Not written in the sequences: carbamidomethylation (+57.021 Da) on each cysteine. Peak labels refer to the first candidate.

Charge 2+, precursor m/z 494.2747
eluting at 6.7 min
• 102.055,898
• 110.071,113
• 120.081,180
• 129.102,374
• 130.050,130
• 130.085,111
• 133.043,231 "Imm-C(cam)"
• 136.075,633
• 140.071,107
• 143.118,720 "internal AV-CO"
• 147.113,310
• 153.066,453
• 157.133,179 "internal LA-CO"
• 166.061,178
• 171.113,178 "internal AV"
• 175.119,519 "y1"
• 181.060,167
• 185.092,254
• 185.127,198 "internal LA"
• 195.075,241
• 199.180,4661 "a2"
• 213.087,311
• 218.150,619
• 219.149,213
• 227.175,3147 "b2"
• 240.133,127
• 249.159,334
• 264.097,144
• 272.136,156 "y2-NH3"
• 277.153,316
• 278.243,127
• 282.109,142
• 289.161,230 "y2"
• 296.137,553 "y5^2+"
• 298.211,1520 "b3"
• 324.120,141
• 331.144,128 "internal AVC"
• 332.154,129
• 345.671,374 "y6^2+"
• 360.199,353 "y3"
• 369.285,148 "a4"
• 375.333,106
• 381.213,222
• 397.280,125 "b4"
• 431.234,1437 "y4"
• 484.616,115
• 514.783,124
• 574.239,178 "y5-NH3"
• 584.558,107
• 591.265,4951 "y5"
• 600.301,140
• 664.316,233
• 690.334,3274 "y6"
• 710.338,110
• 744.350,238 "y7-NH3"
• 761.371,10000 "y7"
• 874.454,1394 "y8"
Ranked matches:
#1 LLAVCAANR (prob. 0.99)
Molecular formula: C41H74N14O12S; Precursor error: +1.7 ppm; Intensity explained: 82%; Order taken from the database: none

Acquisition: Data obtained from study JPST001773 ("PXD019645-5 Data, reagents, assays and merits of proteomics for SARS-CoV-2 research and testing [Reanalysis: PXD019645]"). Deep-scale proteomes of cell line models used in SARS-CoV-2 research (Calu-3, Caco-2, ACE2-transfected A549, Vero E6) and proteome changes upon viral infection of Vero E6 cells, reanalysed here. Proteolysis was carried out with trypsin. Instrument for these spectra: Orbitrap Fusion Lumos.